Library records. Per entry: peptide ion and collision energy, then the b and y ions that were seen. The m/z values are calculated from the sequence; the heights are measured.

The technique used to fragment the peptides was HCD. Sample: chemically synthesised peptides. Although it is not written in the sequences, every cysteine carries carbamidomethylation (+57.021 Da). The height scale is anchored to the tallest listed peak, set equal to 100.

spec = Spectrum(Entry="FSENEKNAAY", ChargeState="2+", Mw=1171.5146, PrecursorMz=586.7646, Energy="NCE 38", peak_mz=[182.0812, 235.1077, 253.1183, 364.1503, 438.1983, 478.1932, 566.2933, 607.2358, 695.3359, 735.3308, 809.3788, 849.3737, 920.4108, 938.4214, 991.4479, 1025.4534], rel=[100, 26, 22, 3, 5, 5, 16, 12, 4, 7, 7, 13, 12, 3, 2, 5], assignment=["y1+", "b2+", "y2+", "b3+", "y4+", "b4+", "y5+", "b5+", "y6+", "b6+", "y7+", "b7+", "b8+", "y8+", "b9+", "y9+"])

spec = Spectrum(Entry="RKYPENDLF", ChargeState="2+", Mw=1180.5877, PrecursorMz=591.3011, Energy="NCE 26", peak_mz=[166.0863, 279.1703, 285.2033, 337.6847, 394.7061, 448.2667, 452.2196, 508.2402, 508.7616, 674.3621, 734.3356, 788.4050, 897.3989, 903.4319, 1016.5160], rel=[8, 9, 3, 1, 5, 16, 67, 1, 100, 8, 11, 6, 2, 18, 8], assignment=["y1+", "y2+", "b2+", "b5++", "b6++", "b3+", "b7++", "y4+", "b8++", "b5+", "y6+", "b6+", "y7+", "b7+", "b8+"])

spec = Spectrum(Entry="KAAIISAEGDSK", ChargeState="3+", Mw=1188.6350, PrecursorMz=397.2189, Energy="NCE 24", peak_mz=[147.1128, 200.1394, 234.1448, 268.1216, 271.1765, 292.6920, 303.6401, 347.1561, 349.1718, 384.2605, 406.1932, 497.3446, 535.2358, 584.3766, 606.2729, 655.4138, 693.3050, 806.3890], rel=[6, 1, 41, 1, 5, 4, 5, 7, 3, 100, 44, 43, 64, 17, 47, 12, 71, 1], assignment=["y1+", "b2+", "y2+", "y5++", "b3+", "b6++", "y6++", "y7++", "y3+", "b4+", "y4+", "b5+", "y5+", "b6+", "y6+", "b7+", "y7+", "y8+"])

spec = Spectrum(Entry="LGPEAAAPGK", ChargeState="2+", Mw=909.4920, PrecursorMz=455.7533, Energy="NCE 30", peak_mz=[147.1128, 171.1128, 204.1343, 268.1656, 301.1870, 370.7005, 372.2242, 397.2082, 399.2112, 443.2613, 468.2453, 514.2984, 610.3195, 643.3409, 740.3937, 764.3937, 797.4152], rel=[10, 7, 3, 2, 20, 100, 6, 1, 14, 9, 2, 20, 1, 14, 10, 1, 17], assignment=["y1+", "b2+", "y2+", "b3+", "y3+", "y8++", "y4+", "b4+", "y9++", "y5+", "b5+", "y6+", "b7+", "y7+", "y8+", "b9+", "y9+"])

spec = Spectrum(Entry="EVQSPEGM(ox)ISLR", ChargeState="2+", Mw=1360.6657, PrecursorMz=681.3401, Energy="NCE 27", peak_mz=[175.1190, 229.1183, 288.2030, 357.1768, 375.2350, 411.2129, 444.2089, 459.7393, 488.3191, 503.2553, 541.2617, 567.2846, 616.8188, 635.3545, 670.3043, 692.3760, 727.3257, 821.4186, 874.3611, 918.4713, 1005.5034, 1133.5619], rel=[6, 12, 5, 26, 19, 1, 14, 61, 10, 18, 1, 14, 2, 2, 1, 18, 1, 7, 1, 100, 49, 10], assignment=["y1+", "b2+", "y2+", "b3+", "y3+", "y7++", "b4+", "y8++", "y4+", "y9++", "b5+", "y10++", "y11++", "y5+", "b6+", "y6+", "b7+", "y7+", "b8+", "y8+", "y9+", "y10+"])

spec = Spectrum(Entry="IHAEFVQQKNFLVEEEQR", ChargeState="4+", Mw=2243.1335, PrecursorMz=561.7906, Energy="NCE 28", peak_mz=[175.1190, 251.1503, 303.1775, 349.1870, 361.1978, 395.1905, 432.2201, 448.2349, 451.2299, 525.2667, 541.2931, 549.6214, 561.9666, 598.2984, 598.3146, 646.3357, 671.8488, 690.3053, 697.3668, 728.3908, 774.3943, 777.9250, 789.3737, 825.4254, 953.4839], rel=[12, 10, 8, 5, 2, 2, 7, 2, 3, 2, 4, 2, 100, 30, 30, 2, 37, 45, 10, 25, 3, 3, 29, 3, 7], assignment=["y1+", "b2+", "y2+", "b6++", "b9+++", "y6++", "y3+", "b11+++", "b4+", "y8++", "b9++", "y13+++", "b14+++", "b5+", "b10++", "y10++", "b11++", "y5+", "b6+", "b12++", "y12++", "b13++", "y6+", "b7+", "b8+"])

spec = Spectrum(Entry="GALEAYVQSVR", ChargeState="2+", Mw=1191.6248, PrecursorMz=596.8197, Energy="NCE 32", peak_mz=[129.0659, 175.1190, 242.1499, 274.1874, 294.6768, 361.2194, 371.1925, 376.2085, 411.7271, 442.2296, 476.2484, 489.2780, 532.7904, 588.3464, 605.2930, 704.3614, 751.4097, 822.4468, 832.4199, 951.4894, 1064.5735], rel=[5, 15, 37, 5, 1, 21, 10, 2, 1, 6, 1, 37, 1, 51, 3, 1, 77, 100, 1, 55, 5], assignment=["b2+", "y1+", "b3+", "y2+", "y5++", "y3+", "b4+", "y6++", "y7++", "b5+", "y8++", "y4+", "y9++", "y5+", "b6+", "b7+", "y6+", "y7+", "b8+", "y8+", "y9+"])

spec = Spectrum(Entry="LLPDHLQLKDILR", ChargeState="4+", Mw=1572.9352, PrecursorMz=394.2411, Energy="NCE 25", peak_mz=[175.1190, 201.1472, 227.1754, 258.6606, 288.2030, 322.7081, 333.5501, 345.2027, 379.2364, 401.2871, 417.5787, 443.2794, 449.9296, 487.6243, 499.8215, 516.3140, 568.3510, 576.3140, 587.3350, 625.8644, 644.4090, 674.3908, 757.4930, 817.4567, 885.5516, 998.6357], rel=[2, 1, 7, 1, 2, 2, 1, 1, 5, 4, 2, 1, 100, 5, 4, 11, 12, 1, 1, 10, 3, 3, 2, 1, 1, 1], assignment=["y1+", "y3++", "b2+", "y4++", "y2+", "y5++", "y8+++", "b6++", "y9+++", "y3+", "y10+++", "y7++", "y11+++", "y12+++", "y8++", "y4+", "y9++", "b5+", "b10++", "y10++", "y5+", "y11++", "y6+", "b7+", "y7+", "y8+"])

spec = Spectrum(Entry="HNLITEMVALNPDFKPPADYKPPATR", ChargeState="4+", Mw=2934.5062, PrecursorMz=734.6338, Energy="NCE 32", peak_mz=[175.1190, 222.6319, 252.1091, 271.1583, 276.1666, 335.2057, 354.6874, 365.1932, 416.7374, 420.2076, 444.2565, 469.7419, 478.2773, 505.2604, 541.3093, 558.2958, 567.2983, 575.2994, 579.3250, 605.3126, 606.8222, 666.6863, 667.3503, 669.4042, 670.8697, 708.3675, 744.4039, 801.9174, 832.4676, 839.4080, 850.4437, 907.4652, 938.4764, 947.4945, 964.0073, 995.0168, 999.5258, 1009.5135, 1018.5316, 1049.0601, 1114.5802, 1115.5844, 1122.5975, 1212.6372, 1229.6254, 1236.6405, 1340.7321, 1487.8005], rel=[6, 1, 14, 20, 13, 2, 5, 9, 7, 19, 11, 32, 13, 14, 81, 8, 23, 1, 4, 7, 100, 1, 2, 5, 11, 43, 13, 5, 16, 59, 54, 19, 27, 4, 6, 1, 9, 43, 2, 2, 1, 10, 9, 60, 2, 4, 2, 1], assignment=["y1+", "y4++", "b2+", "y5++", "y2+", "y6++", "b6++", "b3+", "y7++", "b7++", "y4+", "b8++", "b4+", "b9++", "y5+", "y10++", "y15+++", "b15+++", "b5+", "y16+++", "y11++", "y18+++", "b12++", "y6+", "y12++", "b6+", "y13++", "y14++", "y7+", "b7+", "y15++", "y16++", "b8+", "y8+", "y17++", "b18++", "y18++", "b9+", "y9+", "y19++", "y20++", "y10+", "b10+", "y11+", "y22++", "b11+", "y12+", "y13+"])

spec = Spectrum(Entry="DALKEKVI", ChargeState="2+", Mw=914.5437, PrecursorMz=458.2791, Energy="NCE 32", peak_mz=[132.1019, 187.0713, 231.1703, 300.1554, 365.2471, 392.7318, 428.2504, 557.2930, 616.4028, 685.3879], rel=[100, 24, 23, 23, 23, 35, 21, 29, 32, 34], assignment=["y1+", "b2+", "y2+", "b3+", "y6++", "b7++", "b4+", "b5+", "y5+", "b6+"])

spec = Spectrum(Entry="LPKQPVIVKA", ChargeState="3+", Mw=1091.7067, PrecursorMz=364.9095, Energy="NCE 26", peak_mz=[211.1441, 215.6548, 218.1499, 234.1525, 282.6788, 313.7154, 317.2183, 332.2130, 339.2391, 430.3024, 441.7922, 467.2976, 490.3186, 529.3708, 564.3504, 626.4236, 663.4188, 754.4822, 776.5029, 882.5771], rel=[5, 5, 98, 2, 20, 14, 39, 6, 9, 75, 17, 42, 100, 11, 13, 45, 21, 18, 1, 6], assignment=["b2+", "y4++", "y2+", "b4++", "b5++", "y6++", "y3+", "b6++", "b3+", "y4+", "y8++", "b4+", "y9++", "y5+", "b5+", "y6+", "b6+", "y7+", "b7+", "y8+"])

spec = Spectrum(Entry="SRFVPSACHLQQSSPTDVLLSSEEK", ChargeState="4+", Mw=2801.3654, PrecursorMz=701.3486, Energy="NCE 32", peak_mz=[147.1128, 276.1554, 405.1980, 490.2773, 492.2300, 521.7480, 578.2900, 579.2620, 609.3167, 642.3193, 692.3461, 696.3486, 706.3486, 745.3992, 749.8646, 793.3806, 800.0655, 805.4302, 904.4986, 905.4298, 949.9443, 999.4785, 1019.5255, 1120.5732, 1155.5728], rel=[15, 11, 5, 19, 25, 10, 9, 70, 15, 32, 91, 9, 41, 7, 21, 48, 42, 100, 11, 11, 87, 35, 13, 13, 8], assignment=["y1+", "y2+", "y3+", "b4+", "y4+", "b9++", "b10++", "y5+", "y11++", "b11++", "y6+", "y13++", "b12++", "b7+", "b13++", "b14++", "b22+++", "y7+", "y8+", "b8+", "b17++", "b18++", "y9+", "y10+", "b10+"])